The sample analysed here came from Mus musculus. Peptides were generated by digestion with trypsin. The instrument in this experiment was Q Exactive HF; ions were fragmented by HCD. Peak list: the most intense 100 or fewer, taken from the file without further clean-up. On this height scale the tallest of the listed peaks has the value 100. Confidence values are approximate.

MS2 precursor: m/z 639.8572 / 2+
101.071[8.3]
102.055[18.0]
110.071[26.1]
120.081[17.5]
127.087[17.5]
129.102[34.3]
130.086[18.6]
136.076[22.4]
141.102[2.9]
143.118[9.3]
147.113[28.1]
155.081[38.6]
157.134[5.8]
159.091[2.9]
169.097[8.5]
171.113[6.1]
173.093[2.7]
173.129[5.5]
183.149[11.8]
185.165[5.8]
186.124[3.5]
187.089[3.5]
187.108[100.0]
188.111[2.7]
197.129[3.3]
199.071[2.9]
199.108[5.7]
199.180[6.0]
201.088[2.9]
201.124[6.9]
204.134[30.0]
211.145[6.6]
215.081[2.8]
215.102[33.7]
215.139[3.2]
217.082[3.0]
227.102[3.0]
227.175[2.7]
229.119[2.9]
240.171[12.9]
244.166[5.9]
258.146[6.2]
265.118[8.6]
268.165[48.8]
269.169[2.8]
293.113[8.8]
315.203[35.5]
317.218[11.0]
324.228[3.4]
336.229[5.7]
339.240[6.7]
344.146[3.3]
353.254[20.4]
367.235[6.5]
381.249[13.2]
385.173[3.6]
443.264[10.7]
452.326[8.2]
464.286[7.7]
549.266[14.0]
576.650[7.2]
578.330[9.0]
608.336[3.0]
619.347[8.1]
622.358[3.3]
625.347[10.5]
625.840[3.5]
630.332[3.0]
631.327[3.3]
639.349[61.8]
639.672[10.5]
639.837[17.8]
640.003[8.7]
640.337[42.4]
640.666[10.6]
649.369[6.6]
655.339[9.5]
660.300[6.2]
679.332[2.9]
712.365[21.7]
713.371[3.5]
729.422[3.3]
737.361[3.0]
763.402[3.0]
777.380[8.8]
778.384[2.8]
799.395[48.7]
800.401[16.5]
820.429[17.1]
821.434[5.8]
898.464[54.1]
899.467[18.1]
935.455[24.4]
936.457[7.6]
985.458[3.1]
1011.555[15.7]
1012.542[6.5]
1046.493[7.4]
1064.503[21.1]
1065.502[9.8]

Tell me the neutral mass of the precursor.
1277.700 Da [(m/z − 1.00728) × 2].

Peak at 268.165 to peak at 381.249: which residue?
Observed difference: 113.084. Matching residue: leucine or isoleucine (L/I). Residue mass: 113.084.

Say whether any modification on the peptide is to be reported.
No.

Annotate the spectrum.
y1 +K 147.113 | y3 +PA 315.203 | y5 +GA 443.264 | y7 +PD 655.339 | y8 +G 712.365 | y9 +S 799.395 | y10 +V 898.464 | y11 +I 1011.555 | b2 +GP 155.081 | b3 +L 268.165 | b4 +I 381.249 | y1-H2O 129.102 | y1-NH3 130.086 | y2-NH3 201.124 | a2 127.087 | a3 240.171 | a4 353.254 | internal PLI 324.228 | b3 13C 269.169 | y8 13C 713.371 | y9 13C 800.401 | y10 13C 899.467

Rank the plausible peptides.
- GPLIVSGPDGAPAK: confident, 99%